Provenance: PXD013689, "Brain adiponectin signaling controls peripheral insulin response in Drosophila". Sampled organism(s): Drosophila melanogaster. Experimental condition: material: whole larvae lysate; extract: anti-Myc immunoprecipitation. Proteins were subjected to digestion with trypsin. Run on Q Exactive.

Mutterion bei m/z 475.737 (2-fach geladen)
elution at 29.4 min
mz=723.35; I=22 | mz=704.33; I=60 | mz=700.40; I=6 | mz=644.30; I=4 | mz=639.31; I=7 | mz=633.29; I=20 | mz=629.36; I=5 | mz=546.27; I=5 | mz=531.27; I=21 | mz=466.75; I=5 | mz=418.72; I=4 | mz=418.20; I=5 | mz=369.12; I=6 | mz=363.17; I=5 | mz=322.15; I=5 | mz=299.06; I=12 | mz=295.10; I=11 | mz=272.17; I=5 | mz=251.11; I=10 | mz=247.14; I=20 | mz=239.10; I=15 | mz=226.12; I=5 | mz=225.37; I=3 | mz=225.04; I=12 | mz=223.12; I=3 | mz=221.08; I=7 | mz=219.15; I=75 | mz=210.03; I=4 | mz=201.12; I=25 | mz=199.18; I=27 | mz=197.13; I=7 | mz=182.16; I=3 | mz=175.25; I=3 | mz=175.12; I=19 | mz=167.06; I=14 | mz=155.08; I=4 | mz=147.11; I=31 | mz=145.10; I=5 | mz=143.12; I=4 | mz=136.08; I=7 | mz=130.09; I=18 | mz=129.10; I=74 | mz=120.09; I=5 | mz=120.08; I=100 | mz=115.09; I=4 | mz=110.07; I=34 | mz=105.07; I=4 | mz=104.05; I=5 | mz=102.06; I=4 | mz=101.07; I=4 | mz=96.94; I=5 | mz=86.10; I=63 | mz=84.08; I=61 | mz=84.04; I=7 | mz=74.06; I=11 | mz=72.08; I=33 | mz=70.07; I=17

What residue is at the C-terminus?
R, that is, arginine.

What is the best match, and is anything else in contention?
1) FVASQNER (confidence 0.98)

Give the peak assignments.
175.12 -> y1; 418.20 -> y3; 546.27 -> y4; 633.29 -> y5; 704.33 -> y6; 247.14 -> b2; 219.15 -> a2; 72.08 -> immonium V; 84.04 -> immonium E-H2O; 101.07 -> immonium Q; 102.06 -> immonium E; 120.08 -> immonium F

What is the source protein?
Ras modification protein ERF4 (Dmel\CG5447, A0A0B4KH14), residues 113 to 120.

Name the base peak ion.
m/z 120.08 corresponds to immonium F, i.e. the immonium ion of phenylalanine.

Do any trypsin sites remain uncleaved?
The peptide contains none.